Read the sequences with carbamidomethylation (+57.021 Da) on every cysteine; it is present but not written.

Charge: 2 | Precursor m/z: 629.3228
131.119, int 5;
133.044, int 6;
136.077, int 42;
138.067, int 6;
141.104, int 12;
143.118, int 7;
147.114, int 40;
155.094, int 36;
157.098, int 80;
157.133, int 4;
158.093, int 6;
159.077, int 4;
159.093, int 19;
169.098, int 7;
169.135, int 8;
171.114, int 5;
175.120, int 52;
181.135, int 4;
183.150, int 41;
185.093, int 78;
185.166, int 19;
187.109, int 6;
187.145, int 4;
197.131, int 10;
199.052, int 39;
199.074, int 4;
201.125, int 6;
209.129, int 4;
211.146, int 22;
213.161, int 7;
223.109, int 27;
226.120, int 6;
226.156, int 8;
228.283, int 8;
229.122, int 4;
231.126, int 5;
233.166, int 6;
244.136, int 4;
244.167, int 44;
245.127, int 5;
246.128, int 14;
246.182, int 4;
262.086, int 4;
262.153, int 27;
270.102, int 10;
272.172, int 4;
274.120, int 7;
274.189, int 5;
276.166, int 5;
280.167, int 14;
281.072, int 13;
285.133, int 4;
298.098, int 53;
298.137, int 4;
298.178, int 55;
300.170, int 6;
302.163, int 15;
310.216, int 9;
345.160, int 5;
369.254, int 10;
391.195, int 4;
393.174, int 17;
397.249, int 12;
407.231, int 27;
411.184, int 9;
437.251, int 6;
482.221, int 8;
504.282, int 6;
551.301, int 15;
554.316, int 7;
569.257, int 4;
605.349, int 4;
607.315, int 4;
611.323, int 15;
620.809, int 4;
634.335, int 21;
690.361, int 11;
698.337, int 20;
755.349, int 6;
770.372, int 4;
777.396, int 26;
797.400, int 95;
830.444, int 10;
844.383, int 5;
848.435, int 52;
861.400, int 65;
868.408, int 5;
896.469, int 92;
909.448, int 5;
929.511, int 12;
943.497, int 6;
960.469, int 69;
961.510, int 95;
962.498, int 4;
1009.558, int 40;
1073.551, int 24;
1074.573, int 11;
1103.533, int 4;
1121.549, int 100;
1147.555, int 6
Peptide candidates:
- SPIVYM(+15.99)NYVR (prob. 0.99)
Mods: oxidation on M6
Chemical formula: C57H88N14O16S
Calculated monoisotopic mass: 1256.6223 Da
Precursor mass error: +6.9 ppm
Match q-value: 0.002
From protein: Egg-specific protein (693022, Q17219)
Residues: 355-364
Precursor neutral mass: 1256.631 Da
Specificity: one end was not made by the enzyme
Residues whose order the peaks leave open: S1-P2
Annotation:
175.120: y1
274.189: y2
437.251: y3
551.301: y4
698.337: y5
861.400: y6
960.469: y7
1073.551: y8
185.093: b2
298.178: b3
397.249: b4
158.093: y1-NH3
634.335: y5-CH4SO
797.400: y6-CH4SO
844.383: y6-NH3
896.469: y7-CH4SO
1009.558: y8-CH4SO
280.167: b3-H2O
157.098: a2
369.254: a4
620.809: precursor-NH3²⁺
310.216: internal PIV
136.077: Y immonium

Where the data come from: The sample was taken from Bombyx mori. Experimental condition: material: whole animal; time: egg, freshly laid (white); stage: egg. Digestion was done with trypsin. Instrument = Orbitrap Exploris 480; fragmentation = HCD.